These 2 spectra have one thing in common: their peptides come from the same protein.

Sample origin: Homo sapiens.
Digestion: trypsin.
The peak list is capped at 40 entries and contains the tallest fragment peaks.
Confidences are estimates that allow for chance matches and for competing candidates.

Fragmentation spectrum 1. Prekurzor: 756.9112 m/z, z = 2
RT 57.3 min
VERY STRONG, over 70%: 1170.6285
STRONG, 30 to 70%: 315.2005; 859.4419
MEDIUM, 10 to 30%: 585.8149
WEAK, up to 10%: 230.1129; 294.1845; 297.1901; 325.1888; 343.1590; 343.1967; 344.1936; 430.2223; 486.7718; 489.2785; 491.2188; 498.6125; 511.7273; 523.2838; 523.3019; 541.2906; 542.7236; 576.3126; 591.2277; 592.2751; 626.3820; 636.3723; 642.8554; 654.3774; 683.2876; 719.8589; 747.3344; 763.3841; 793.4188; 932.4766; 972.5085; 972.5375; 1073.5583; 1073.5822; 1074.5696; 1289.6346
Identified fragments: y5 at 489.2785; y6 +S at 576.3126; y8 +PW at 859.4419; y8++ at 430.2223; y9 +L at 972.5375; y9++ at 486.7718; y10 +T at 1073.5822; y11 +P at 1170.6285; y11++ at 585.8149; b3 +TAG at 230.1129; b4 +I at 343.1967; b6 +PT at 541.2906; b7 +L at 654.3774; b4-H2O at 325.1888; b6-H2O at 523.2838; b7-H2O at 636.3723; a4 at 315.2005
Proposed sequence: TAGIPTLPWSGSGLR
Reliability: 99%

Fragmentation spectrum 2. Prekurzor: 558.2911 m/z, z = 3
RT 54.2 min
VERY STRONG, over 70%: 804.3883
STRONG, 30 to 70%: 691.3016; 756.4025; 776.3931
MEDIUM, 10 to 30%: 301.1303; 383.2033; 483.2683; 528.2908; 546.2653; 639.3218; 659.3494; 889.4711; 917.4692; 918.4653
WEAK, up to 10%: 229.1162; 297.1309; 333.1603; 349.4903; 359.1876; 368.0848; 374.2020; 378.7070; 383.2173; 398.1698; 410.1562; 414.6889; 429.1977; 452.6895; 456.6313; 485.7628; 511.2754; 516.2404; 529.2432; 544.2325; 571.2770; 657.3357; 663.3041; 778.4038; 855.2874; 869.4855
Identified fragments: y3 +HQV at 383.2033; y4 +Y at 546.2653; y5 +I at 659.3494; y6 +P at 756.4025; y6++ at 378.7070; y7 +I at 869.4855; b4 at 544.2325; b5 +F at 691.3016; b6 +L at 804.3883; b7 +I at 917.4692; b12++ at 778.4038; y2-NH3 at 229.1162; y4-NH3 at 529.2432; b3-NH3 at 398.1698; a4 at 516.2404; a5 at 663.3041; a6 at 776.3931; a7 at 889.4711; internal YH at 301.1303; internal PIYHQ at 639.3218; b7 isotope at 918.4653
Proposed sequence: EREEFLIPIYHQV
Reliability: 99%

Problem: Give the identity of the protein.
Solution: Acetyl-CoA carboxylase 1 (ACACA, Q13085).